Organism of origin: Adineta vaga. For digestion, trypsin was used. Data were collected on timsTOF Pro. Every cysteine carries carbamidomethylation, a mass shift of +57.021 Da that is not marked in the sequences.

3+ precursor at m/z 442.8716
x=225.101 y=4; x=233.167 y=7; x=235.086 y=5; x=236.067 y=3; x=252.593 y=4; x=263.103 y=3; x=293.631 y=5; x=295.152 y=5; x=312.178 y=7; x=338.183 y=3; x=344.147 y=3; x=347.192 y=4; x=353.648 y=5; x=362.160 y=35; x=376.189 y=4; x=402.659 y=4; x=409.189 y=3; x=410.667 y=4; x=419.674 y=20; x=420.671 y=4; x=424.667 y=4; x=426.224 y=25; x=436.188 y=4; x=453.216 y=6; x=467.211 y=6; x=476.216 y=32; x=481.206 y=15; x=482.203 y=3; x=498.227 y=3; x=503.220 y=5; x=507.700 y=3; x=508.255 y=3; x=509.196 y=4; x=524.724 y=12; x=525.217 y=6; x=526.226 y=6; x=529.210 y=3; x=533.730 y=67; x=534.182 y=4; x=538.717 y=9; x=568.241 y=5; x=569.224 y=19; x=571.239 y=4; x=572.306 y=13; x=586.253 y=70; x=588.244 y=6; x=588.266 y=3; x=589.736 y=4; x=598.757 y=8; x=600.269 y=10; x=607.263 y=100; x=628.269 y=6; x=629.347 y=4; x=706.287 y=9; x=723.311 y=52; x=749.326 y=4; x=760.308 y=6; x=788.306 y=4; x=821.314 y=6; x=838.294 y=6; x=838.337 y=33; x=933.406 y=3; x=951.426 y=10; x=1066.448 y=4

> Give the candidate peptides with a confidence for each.
LFDLDHCNHR, probability 99%

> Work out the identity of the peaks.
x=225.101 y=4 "?"; x=233.167 y=7 "a_2"; x=235.086 y=5 "?"; x=236.067 y=3 "?"; x=252.593 y=4 "?"; x=263.103 y=3 "internal FD"; x=293.631 y=5 "y_4++"; x=295.152 y=5 "y_2-NH3"; x=312.178 y=7 "y_2"; x=338.183 y=3 "?"; x=344.147 y=3 "internal DLD"; x=347.192 y=4 "?"; x=353.648 y=5 "y_5-NH3++"; x=362.160 y=35 "y_5++"; x=376.189 y=4 "b_3"; x=402.659 y=4 "?"; x=409.189 y=3 "?"; x=410.667 y=4 "y_6-H2O++"; x=419.674 y=20 "y_6++"; x=420.671 y=4 "?"; x=424.667 y=4 "?"; x=426.224 y=25 "y_3"; x=436.188 y=4 "?"; x=453.216 y=6 "?"; x=467.211 y=6 "y_7-H2O++"; x=476.216 y=32 "y_7++"; x=481.206 y=15 "internal DLDH"; x=482.203 y=3 "?"; x=498.227 y=3 "?"; x=503.220 y=5 "?"; x=507.700 y=3 "?"; x=508.255 y=3 "?"; x=509.196 y=4 "?"; x=524.724 y=12 "y_8-H2O++"; x=525.217 y=6 "y_8-NH3++"; x=526.226 y=6 "?"; x=529.210 y=3 "?"; x=533.730 y=67 "y_8++"; x=534.182 y=4 "?"; x=538.717 y=9 "?"; x=568.241 y=5 "b_9-NH3++"; x=569.224 y=19 "y_4-NH3"; x=571.239 y=4 "?"; x=572.306 y=13 "?"; x=586.253 y=70 "y_4"; x=588.244 y=6 "?"; x=588.266 y=3 "?"; x=589.736 y=4 "?"; x=598.757 y=8 "y_9-NH3++"; x=600.269 y=10 "?"; x=607.263 y=100 "y_9++"; x=628.269 y=6 "?"; x=629.347 y=4 "?"; x=706.287 y=9 "y_5-NH3"; x=723.311 y=52 "y_5"; x=749.326 y=4 "?"; x=760.308 y=6 "?"; x=788.306 y=4 "?"; x=821.314 y=6 "y_6-NH3"; x=838.294 y=6 "?"; x=838.337 y=33 "y_6"; x=933.406 y=3 "y_7-H2O"; x=951.426 y=10 "y_7"; x=1066.448 y=4 "y_8"

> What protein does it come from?
Saposin B-type domain-containing protein (EDS130_LOCUS29516, A0A815C846, Adineta ricciae), residues 318 to 327 (not unique: other genes encoding it, 14).

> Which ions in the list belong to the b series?
b3.

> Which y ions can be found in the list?
y2, y3, y4, y5, y6, y7, y8 and y9.